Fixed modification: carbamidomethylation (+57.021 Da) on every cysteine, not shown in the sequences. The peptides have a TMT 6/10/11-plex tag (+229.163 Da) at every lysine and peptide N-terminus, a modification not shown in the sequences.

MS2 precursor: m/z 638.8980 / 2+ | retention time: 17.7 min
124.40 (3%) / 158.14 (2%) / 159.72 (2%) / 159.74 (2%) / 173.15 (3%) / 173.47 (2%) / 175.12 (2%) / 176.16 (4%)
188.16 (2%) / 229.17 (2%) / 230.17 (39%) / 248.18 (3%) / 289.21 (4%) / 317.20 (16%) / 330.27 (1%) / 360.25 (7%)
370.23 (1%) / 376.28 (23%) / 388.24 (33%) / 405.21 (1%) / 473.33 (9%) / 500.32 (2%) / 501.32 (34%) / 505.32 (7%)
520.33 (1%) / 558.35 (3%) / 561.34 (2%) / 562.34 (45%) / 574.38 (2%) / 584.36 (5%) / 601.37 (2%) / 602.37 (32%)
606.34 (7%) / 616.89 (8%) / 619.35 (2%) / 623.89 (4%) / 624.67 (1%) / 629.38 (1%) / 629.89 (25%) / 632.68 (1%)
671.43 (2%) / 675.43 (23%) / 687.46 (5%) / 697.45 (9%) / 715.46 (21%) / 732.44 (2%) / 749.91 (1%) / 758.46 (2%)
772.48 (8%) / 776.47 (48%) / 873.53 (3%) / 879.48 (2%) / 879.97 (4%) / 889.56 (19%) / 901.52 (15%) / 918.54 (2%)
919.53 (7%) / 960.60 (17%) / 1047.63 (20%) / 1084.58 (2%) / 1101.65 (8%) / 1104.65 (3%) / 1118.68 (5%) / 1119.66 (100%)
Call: SAITIGEK - 99%
Modified residues: only the fixed ones; Chemical formula: C51[13C]8H103N11[15N]2O17; Calculated mass: 1275.7804 Da; Error: +0.8 ppm; Matched intensity: 67%; Backbone bonds with an ion: 7 of 7; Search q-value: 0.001; Measured neutral mass: 1275.781 Da; Residues whose order the peaks leave open: none
Explained peaks:
124.40 (3%) <?> / 158.14 (2%) <?> / 159.72 (2%) <?> / 159.74 (2%) <?> / 173.15 (3%) <?> / 173.47 (2%) <?> / 175.12 (2%) <?> / 176.16 (4%) <?>
188.16 (2%) <?> / 229.17 (2%) <?> / 230.17 (39%) <intact tag> / 248.18 (3%) <?> / 289.21 (4%) <a1> / 317.20 (16%) <b1> / 330.27 (1%) <?> / 360.25 (7%) <a2>
370.23 (1%) <b2-H2O> / 376.28 (23%) <y1> / 388.24 (33%) <b2> / 405.21 (1%) <?> / 473.33 (9%) <a3> / 500.32 (2%) <?> / 501.32 (34%) <b3> / 505.32 (7%) <y2>
520.33 (1%) <?> / 558.35 (3%) <?> / 561.34 (2%) <?> / 562.34 (45%) <y3> / 574.38 (2%) <a4> / 584.36 (5%) <b4-H2O> / 601.37 (2%) <?> / 602.37 (32%) <b4>
606.34 (7%) <?> / 616.89 (8%) <?> / 619.35 (2%) <?> / 623.89 (4%) <?> / 624.67 (1%) <?> / 629.38 (1%) <?> / 629.89 (25%) <parent-H2O²⁺> / 632.68 (1%) <?>
671.43 (2%) <?> / 675.43 (23%) <y4> / 687.46 (5%) <a5> / 697.45 (9%) <b5-H2O> / 715.46 (21%) <b5> / 732.44 (2%) <?> / 749.91 (1%) <?> / 758.46 (2%) <y5-H2O>
772.48 (8%) <b6> / 776.47 (48%) <y5> / 873.53 (3%) <a7> / 879.48 (2%) <?> / 879.97 (4%) <?> / 889.56 (19%) <y6> / 901.52 (15%) <b7> / 918.54 (2%) <?>
919.53 (7%) <?> / 960.60 (17%) <y7> / 1047.63 (20%) <?> / 1084.58 (2%) <?> / 1101.65 (8%) <?> / 1104.65 (3%) <?> / 1118.68 (5%) <?> / 1119.66 (100%) <?>

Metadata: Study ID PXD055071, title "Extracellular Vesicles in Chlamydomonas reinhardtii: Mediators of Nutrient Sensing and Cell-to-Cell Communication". The sample derives from Chlamydomonas reinhardtii. Experimental condition: material: extracellular vesicles from culture medium. The protein sample was treated with trypsin for digestion. Instrument and fragmentation method: Orbitrap Fusion, HCD.